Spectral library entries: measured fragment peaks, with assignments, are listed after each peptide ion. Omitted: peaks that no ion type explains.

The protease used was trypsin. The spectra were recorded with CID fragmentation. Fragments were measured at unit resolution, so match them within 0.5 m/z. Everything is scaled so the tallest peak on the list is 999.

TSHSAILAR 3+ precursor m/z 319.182
158.10 161 y1-NH3
180.13 180 y3(2+)
236.70 90 y4(2+)
243.05 461 b5(2+)
246.17 380 y2
290.18 185 b6-H2O(2+)
299.10 449 b6(2+)
346.77 118 b7-H2O(2+)
355.75 105 b7(2+)
359.26 999 y3
360.21 109 y3 iso1
418.61 74 y8-H2O(2+)
427.81 174 y8(2+)
472.37 99 y4
484.24 144 b5
597.30 183 b6
ID confidence: 98%

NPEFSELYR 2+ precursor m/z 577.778
195.10 70 b2-NH3
212.02 73 b2
323.15 58 b3-H2O
324.16 64 b3-NH3
338.25 182 y2
341.16 100 b3
451.25 161 y3
471.23 44 b4-NH3
472.29 53 y7(2+)
488.22 95 b4
520.71 443 y8(2+)
568.65 999 precursor-H2O(2+)
667.35 303 y5
668.35 69 y5 iso1
814.47 368 y6
815.48 126 y6 iso1
817.46 65 b7
925.42 121 y7-H2O
943.39 131 y7
944.47 45 y7 iso1
ID confidence: 99%

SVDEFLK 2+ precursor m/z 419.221
159.07 184 a2
187.04 148 b2
302.12 14 b3
407.23 11 y3
410.19 27 precursor-H2O(2+)
651.39 999 y5
652.37 122 y5 iso1
673.29 12 b6-H2O
691.26 20 b6
ID confidence: 99%

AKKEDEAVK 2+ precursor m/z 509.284
200.05 144 b2
317.17 98 y3
409.84 159 y7(2+)
436.40 41 b8(2+)
446.25 331 y4
457.29 127 b4
473.96 389 y8(2+)
500.06 337 precursor-H2O(2+)
561.32 81 y5
572.36 270 b5
573.37 53 b5 iso1
672.37 88 y6-H2O
690.34 372 y6
691.38 95 y6 iso1
701.39 106 b6
772.39 60 b7
800.49 59 y7-H2O
818.45 999 y7
819.46 392 y7 iso1
871.49 319 b8
872.47 139 b8 iso1
ID confidence: 99%

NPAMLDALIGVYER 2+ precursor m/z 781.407
283.15 32 b3
414.23 65 b4
467.29 305 y3
510.32 68 b5-NH3
527.35 73 b5
566.35 168 y4
623.40 999 y5
642.40 70 b6
713.30 145 b7
724.51 119 y13(2+)
736.50 459 y6
737.52 29 y6 iso1
772.38 48 precursor-H2O(2+)
808.56 27 b8-H2O
809.51 97 b8-NH3
826.50 350 b8
827.58 34 b8 iso1
849.60 219 y7
920.62 196 y8
939.55 604 b9
940.72 71 b9 iso1
996.57 194 b10
1035.68 437 y9
1036.65 41 y9 iso1
1095.64 265 b11
1148.71 294 y10
1149.77 36 y10 iso1
1258.70 45 b12
1279.79 223 y11
1387.69 32 b13
ID confidence: 99%